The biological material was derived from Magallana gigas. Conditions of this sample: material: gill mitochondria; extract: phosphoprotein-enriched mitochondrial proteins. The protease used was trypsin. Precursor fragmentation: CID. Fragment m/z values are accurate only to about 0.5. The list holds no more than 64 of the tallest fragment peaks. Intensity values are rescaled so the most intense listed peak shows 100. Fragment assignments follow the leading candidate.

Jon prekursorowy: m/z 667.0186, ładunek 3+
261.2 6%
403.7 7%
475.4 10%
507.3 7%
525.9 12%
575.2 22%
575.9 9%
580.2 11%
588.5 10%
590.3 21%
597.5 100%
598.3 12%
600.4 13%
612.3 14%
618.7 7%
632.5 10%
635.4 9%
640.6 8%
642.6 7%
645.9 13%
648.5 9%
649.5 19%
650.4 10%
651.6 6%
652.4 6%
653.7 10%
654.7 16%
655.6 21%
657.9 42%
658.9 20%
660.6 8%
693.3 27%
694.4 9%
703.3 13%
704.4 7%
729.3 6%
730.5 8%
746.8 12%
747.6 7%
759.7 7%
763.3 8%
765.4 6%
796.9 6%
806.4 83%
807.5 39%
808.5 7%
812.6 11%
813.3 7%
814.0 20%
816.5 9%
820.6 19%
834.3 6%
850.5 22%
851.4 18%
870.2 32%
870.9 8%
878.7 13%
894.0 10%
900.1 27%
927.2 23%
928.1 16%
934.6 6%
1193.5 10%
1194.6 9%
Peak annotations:
* 261.2 = y2 +NK
* 507.3 = y4 +M[+15.9949]V
* 635.4 = y5 +Q
* 763.3 = y6 +Q
* 850.5 = y7 +S
* 475.4 = y8(2+) +V
* 1193.5 = y10 +PF
* 597.5 = y10(2+)
* 653.7 = y11(2+) +L
* 580.2 = b6
* 693.3 = b7 +L
* 806.4 = b8 +L
* 403.7 = b8(2+)
* 525.9 = b10(2+) +PF
* 575.2 = b11(2+) +V
* 746.8 = b14(2+) +SQQ
* 820.6 = b15(2+) +M[+15.9949]
* 870.2 = b16(2+) +V
* 927.2 = b17(2+) +N
* 694.4 = b7 13C
* 807.5 = b8 13C
* 1194.6 = y10 13C
Putative peptide: HGLSNALLPFVSQQM[+15.9949]VNK
P(correct): 99%
Modified residues: oxidation on M15; Monoisotopic mass: 1998.0357 Da; Precursor mass error: -0.9 ppm; Share of listed intensity explained: 49%; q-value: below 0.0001; Precursor neutral mass: 1998.034 Da; Order taken from the database: H1-A6, P9-F10